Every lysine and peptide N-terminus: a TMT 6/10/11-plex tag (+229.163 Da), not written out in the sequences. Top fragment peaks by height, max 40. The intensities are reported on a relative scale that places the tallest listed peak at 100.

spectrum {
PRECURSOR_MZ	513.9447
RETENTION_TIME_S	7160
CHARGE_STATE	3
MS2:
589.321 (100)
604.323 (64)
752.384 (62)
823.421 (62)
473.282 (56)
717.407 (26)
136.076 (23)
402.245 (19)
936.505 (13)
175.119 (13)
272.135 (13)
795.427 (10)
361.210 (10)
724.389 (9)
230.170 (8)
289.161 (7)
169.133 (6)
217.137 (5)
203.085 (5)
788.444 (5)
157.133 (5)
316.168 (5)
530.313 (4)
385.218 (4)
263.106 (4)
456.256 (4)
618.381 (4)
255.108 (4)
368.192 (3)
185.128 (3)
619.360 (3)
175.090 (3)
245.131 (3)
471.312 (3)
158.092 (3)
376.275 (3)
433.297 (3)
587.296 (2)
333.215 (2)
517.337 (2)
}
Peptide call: MLDYALMALNR (0.99)
Molecular formula: C65[13C]4H115N16[15N]O18S2; Calculated mass: 1538.8152 Da; Mass error: -1.9 ppm; Matched intensity: 93%; Bond coverage: 9 of 10; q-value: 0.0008
Fragment annotation: y1 at 175.12, y2 at 289.16, y3 at 402.25, y4 at 473.28, y5 at 604.32, y6 at 717.41, y7 at 788.44, b1 at 361.21, b3 at 589.32, b4 at 752.38, b5 at 823.42, b6 at 936.51, y1-NH3 at 158.09, y2-NH3 at 272.14, y3-NH3 at 385.22, y4-NH3 at 456.26, y5-NH3 at 587.30, a1 at 333.22, a4 at 724.39, a5 at 795.43, internal-AL-CO at 157.13, internal-MA-CO at 175.09, internal-AL at 185.13, internal-MA at 203.09, internal-LM-CO at 217.14, internal-LM at 245.13, internal-ALM at 316.17, Imm-Y at 136.08, intact tag at 230.17

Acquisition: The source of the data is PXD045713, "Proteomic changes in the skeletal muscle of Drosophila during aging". The material is from Drosophila melanogaster. Experimental condition: run type: fraction series; strain: w1118; material: thorax (skeletal muscle), male; mixed conditions: age 1 week and 8 weeks; fraction: 14. Digestion was done with trypsin. Instrument: Orbitrap Fusion, HCD.